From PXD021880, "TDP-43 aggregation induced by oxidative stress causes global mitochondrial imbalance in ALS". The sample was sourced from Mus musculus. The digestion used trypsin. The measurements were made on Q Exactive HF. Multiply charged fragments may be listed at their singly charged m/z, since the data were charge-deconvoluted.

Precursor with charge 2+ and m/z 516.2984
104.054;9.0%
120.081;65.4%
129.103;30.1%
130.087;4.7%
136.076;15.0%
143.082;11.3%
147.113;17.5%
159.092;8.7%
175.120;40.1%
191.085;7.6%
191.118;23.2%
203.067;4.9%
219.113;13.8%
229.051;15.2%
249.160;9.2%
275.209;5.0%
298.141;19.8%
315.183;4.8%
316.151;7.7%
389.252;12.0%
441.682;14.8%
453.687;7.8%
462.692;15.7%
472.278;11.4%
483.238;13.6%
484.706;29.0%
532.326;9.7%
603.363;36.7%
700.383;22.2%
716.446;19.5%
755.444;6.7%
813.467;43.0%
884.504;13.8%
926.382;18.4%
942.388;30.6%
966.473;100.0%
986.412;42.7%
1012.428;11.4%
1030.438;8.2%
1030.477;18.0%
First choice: DSLLAAWKK 0.99
Molecular formula: C48H78N12O13
Error: +1.1 ppm
Bonds covered: 6 of 8
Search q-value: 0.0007
Stretches of unproven order: D1-S2, A6-W7
Fragment matches:
* 129.103 = y1-H2O
* 130.087 = y1-NH3
* 147.113 = y1
* 159.092 = imm. W
* 203.067 = b2
* 275.209 = y2
* 298.141 = b3-H2O
* 316.151 = b3
* 532.326 = y4
* 603.363 = y5
* 716.446 = y6